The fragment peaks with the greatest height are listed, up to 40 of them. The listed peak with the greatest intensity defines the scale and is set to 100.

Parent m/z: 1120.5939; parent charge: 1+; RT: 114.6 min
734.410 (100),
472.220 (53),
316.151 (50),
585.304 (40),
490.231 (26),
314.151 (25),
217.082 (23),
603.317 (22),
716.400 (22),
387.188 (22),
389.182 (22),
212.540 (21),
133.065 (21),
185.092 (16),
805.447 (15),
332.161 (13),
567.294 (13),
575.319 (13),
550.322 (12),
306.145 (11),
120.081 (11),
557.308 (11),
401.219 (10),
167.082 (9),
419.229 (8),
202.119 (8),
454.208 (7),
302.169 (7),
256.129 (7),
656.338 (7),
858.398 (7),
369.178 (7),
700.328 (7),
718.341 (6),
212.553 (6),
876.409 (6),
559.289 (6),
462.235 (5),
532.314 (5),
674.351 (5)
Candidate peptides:
#1 SEVAPSFGTLL (prob. 0.99)
Modifications: none | Mass error: +4.8 ppm | Matched intensity: 65% | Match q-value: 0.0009 | Source protein: Nucleoporin NUP188 (NUP188, Q5SRE5) | Taxon: Homo sapiens | Stretches of unproven order: S1-E2, P5-S6, G8-T9
Peak identities: 120.081 imm F; 167.082 int. PS-H2O; 185.092 int. PS; 217.082 b_2; 256.129 int. APS; 306.145 int. FGT; 314.151 int. PSF-H2O; 316.151 b_3; 332.161 int. PSF; 387.188 b_4; 389.182 int. PSFG; 419.229 int. FGTL; 490.231 int. PSFGT; 532.314 y_5-H2O; 550.322 y_5; 603.317 int. PSFGTL; 700.328 b_7-H2O; 716.400 y_7-H2O; 718.341 b_7; 734.410 y_7; 805.447 y_8; 858.398 b_9-H2O; 876.409 b_9

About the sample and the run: Organism: Homo sapiens. Enzyme field: none; sample not digested. Mass spectrometer: Q Exactive HF. Fragmentation method: HCD.